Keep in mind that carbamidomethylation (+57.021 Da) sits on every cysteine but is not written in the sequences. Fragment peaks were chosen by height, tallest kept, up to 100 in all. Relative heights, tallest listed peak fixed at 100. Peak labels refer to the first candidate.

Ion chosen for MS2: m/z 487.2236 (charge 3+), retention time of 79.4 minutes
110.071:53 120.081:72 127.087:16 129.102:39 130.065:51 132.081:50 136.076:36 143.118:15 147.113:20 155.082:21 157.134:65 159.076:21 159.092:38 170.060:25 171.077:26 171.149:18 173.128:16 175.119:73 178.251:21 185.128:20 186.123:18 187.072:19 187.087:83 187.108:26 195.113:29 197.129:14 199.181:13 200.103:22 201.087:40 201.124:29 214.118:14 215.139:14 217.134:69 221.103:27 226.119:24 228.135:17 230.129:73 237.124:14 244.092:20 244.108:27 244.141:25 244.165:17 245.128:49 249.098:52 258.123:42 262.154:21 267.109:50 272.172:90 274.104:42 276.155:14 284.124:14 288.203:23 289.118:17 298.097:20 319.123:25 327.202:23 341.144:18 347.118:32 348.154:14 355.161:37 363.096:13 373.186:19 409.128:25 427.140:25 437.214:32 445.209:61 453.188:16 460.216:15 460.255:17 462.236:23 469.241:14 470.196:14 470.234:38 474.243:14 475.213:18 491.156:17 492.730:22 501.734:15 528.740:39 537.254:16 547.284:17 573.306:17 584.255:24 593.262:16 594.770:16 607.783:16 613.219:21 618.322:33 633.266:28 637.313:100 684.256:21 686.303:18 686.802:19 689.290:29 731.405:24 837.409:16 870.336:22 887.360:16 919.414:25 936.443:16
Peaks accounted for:
m/z 110.07: Imm-H
m/z 120.08: Imm-F
m/z 159.09: Imm-W
m/z 200.10: y2-H2O
m/z 201.09: y2-NH3
m/z 230.13: a2
m/z 258.12: b2
m/z 348.15: y3-NH3
m/z 373.19: PFQ internal
m/z 409.13: EHC-H2O internal
m/z 427.14: EHC internal
m/z 445.21: y4-NH3
m/z 453.19: WEH internal
m/z 462.24: y4
m/z 475.21: CWK internal
m/z 528.74: y8-NH3 2+
m/z 537.25: y8 2+
m/z 573.31: y5-NH3
m/z 593.26: y9-NH3 2+
m/z 613.22: WEHC internal
m/z 684.26: b5
m/z 686.30: y10-NH3 2+
m/z 686.80: y10-NH3 2+ 13C
m/z 870.34: b6
m/z 919.41: y7-NH3
m/z 936.44: y7
Possible sequences: {"AWEHCWKPFQA": "confident, 99%"}
Modifications: only the fixed ones | Formula: C69H90N18O16S | Monoisotopic mass: 1458.6503 Da | Share of listed intensity explained: 27% | Bond coverage: 6 of 10 | Protein match: Fibroblast growth factor-binding protein 2 (FGFBP2, Q9BYJ0) | Protein's organism: Homo sapiens | Residues the ladder does not order: A1-W2, P8-A11

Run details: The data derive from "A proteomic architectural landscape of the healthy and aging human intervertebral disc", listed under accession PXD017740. The sample was prepared from Homo sapiens. Experimental condition: material: intervertebral disc; extract: 4M guanidine hydrochloride extract, tryptic peptides; fraction: high pH reversed-phase fraction 2. Protease used: trypsin. These are HCD spectra acquired on Orbitrap Fusion Lumos.